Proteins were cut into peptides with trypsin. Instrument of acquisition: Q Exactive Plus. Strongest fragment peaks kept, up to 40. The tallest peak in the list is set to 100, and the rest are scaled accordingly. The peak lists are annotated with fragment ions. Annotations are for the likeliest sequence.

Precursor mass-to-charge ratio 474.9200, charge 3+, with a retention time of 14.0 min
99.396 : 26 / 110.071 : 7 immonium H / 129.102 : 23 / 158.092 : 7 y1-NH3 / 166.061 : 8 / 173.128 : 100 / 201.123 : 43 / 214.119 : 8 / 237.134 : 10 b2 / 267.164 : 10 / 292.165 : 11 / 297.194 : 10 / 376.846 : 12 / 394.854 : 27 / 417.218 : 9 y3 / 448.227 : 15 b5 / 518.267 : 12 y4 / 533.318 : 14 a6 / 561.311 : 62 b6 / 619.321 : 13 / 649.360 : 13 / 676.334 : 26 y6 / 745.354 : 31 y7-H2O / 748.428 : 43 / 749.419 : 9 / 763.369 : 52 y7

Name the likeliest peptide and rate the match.
* VHGPGIVSGTTNQR 0.99

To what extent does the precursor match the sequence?
Calculation gives m/z 474.9198, hence an error of +0.5 ppm.

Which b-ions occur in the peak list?
b2, b5 and b6.